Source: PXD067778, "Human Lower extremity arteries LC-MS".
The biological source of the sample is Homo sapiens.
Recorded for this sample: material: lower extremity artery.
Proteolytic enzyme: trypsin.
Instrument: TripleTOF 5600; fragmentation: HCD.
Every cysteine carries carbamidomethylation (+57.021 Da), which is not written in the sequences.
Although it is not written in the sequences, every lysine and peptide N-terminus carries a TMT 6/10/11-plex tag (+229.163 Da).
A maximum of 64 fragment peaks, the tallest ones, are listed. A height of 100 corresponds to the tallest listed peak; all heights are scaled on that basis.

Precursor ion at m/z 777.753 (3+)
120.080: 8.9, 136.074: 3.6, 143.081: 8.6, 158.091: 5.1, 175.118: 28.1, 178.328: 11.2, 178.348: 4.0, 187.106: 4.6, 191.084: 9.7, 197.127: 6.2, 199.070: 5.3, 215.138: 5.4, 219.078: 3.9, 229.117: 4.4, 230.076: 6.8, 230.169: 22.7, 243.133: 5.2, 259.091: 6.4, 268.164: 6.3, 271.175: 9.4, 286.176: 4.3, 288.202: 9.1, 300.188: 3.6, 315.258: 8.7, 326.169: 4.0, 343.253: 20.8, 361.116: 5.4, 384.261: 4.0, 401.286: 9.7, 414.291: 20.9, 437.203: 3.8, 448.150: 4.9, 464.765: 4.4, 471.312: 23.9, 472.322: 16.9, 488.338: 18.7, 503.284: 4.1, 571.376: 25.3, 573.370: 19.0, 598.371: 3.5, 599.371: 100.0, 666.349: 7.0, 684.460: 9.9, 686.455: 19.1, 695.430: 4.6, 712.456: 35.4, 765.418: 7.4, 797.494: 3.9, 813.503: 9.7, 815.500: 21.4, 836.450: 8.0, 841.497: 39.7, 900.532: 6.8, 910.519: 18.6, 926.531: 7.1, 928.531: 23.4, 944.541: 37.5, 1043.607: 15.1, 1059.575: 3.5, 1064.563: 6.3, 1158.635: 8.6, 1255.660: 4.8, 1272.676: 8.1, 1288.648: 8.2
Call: LAGQLESMNDVEELTALLR, very strong, 99%
Calculated mass: 2330.2355 Da
Matched intensity: 85%
Bonds covered: 18 of 18
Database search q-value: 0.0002
Protein: Smoothelin (SMTN, P53814)
Taxon: Homo sapiens
Residues whose order the peaks leave open: none
Fragment annotation:
mz,ion
158.091,y1-NH3
175.118,y1
191.084,SM-CO internal
197.127,LT-H2O internal
215.138,LT internal
219.078,SM internal
229.117,VE internal
230.076,ND internal
230.169,tag ion
243.133,LE internal
259.091,EE internal
268.164,LTA-H2O internal
271.175,y2-NH3
286.176,LTA internal
288.202,y2
315.258,a1
343.253,b1
361.116,MND internal
384.261,y3-NH3
401.286,y3
414.291,b2
448.150,SMND internal
471.312,b3
472.322,y4
571.376,a4
573.370,y5
599.371,b4
684.460,a5
686.455,y6
695.430,b5-NH3
712.456,b5
797.494,y7-H2O
813.503,a6
815.500,y7
841.497,b6
900.532,a7
910.519,b7-H2O
926.531,y8-H2O
928.531,b7
944.541,y8
1043.607,y9
1059.575,b8
1158.635,y10
1255.660,y11-NH3
1272.676,y11
1288.648,b10